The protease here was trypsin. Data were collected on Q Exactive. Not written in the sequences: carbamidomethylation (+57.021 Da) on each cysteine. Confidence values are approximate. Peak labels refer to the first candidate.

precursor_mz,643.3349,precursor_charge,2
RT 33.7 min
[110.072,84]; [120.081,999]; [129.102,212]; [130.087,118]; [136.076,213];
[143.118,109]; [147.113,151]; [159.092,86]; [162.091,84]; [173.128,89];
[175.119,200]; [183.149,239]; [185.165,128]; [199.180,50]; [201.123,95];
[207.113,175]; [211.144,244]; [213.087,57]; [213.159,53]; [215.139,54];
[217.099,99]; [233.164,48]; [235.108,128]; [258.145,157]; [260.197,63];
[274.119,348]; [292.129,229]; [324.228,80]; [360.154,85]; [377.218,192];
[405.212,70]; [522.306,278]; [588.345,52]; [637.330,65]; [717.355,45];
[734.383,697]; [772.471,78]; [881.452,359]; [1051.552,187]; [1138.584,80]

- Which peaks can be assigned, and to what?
  y(1) (175.119) | y(4) (522.306) | y(5) (637.330) | y(6) (734.383) | y(7) (881.452) | y(9) (1051.552) | y(10) (1138.584) | b(2) (235.108) | b(3) (292.129) | b(4) (405.212) | y(6)-NH3 (717.355) | b(2)-H2O (217.099) | b(3)-H2O (274.119) | a(2) (207.113) | a(4) (377.218) | internal VT-CO (173.128) | internal VT (201.123) | internal PD (213.087) | internal SGL (258.145) | internal FPD (360.154) | Imm-F (120.081)

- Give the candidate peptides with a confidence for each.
  #1 FSGLFPDFVTR | 99%